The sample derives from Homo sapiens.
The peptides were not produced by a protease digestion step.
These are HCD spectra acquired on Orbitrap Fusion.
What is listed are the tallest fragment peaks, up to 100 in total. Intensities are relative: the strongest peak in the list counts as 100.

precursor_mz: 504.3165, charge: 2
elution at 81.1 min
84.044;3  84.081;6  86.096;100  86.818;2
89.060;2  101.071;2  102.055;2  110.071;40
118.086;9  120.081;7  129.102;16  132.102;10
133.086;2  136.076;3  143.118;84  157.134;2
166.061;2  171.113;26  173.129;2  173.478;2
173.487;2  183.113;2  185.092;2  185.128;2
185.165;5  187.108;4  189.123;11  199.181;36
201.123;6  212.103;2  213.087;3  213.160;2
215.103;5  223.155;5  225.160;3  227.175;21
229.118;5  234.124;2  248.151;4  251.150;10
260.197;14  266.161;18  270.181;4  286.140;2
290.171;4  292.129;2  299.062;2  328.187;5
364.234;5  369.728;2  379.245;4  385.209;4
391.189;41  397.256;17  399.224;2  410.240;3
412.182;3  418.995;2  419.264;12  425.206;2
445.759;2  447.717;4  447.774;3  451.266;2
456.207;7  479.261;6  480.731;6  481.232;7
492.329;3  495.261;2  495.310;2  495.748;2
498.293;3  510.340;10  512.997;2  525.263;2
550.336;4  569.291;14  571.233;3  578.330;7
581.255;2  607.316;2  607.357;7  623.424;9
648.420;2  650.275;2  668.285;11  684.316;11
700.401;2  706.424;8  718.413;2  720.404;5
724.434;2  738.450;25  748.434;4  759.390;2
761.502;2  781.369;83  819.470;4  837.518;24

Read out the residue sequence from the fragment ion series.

The precursor at m/z 504.3165 with charge 2+ has a neutral mass of 1006.618 Da.

We read the y series from the C-terminus, starting from water plus a proton (19.018):
y1 132.102: +113.084 = L/I
y2 260.197: +128.095 = K
y3 397.256: +137.059 = H
y4 510.340: +113.084 = L/I
y5 623.424: +113.084 = L/I
y6 738.450: +115.026 = D
y7 837.518: +99.068 = V
MH+ minus the last y ion: 170.11 = maybe A + V, or G + L/I; order not shown

Series: b; read from: N-terminus; start: a proton (1.007):
b2 171.113: +170.106 = maybe A + V, or G + L/I; order not shown
b3 270.181: +99.068 = V
b4 385.209: +115.028 = D
b5 498.293: +113.084 = L/I
b7 748.434: +250.141 = maybe H + L/I; order not shown
How far from the last b ion to MH+ minus water? 241.18 = maybe K + L/I; order not shown

Combined: [170.106 Da]VDLLHKL. These steps give only the mass of each gap. I and L are not distinguished.

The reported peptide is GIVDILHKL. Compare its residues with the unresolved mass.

170.106: GI, 170.106 by calculation
Calculated mass 1006.618 Da; observed 1006.618 Da.

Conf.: 0.99
Ion assignments:
86.10	immonium L/I
143.12	a2
110.07	immonium H
199.18	internal IL-CO
171.11	b2
738.45	y6
837.52	y7
227.18	internal IL
266.16	internal HK
397.26	y3
260.20	y2
419.26	y7²⁺
132.10	y1
510.34	y4
251.15	internal LH
623.42	y5
479.26	internal DILH
84.08	immonium K-NH3
201.12	internal DI-CO
215.10	internal VD
328.19	internal IVD
364.23	internal ILH
185.17	internal IV-CO
229.12	internal DI
223.16	internal LH-CO
379.25	y3-H2O
270.18	b3
385.21	b4
187.11	internal VD-CO
748.43	b7
492.33	y4-H2O
498.29	b5
495.31	precursor-H2O²⁺
213.16	internal IV
369.73	y6²⁺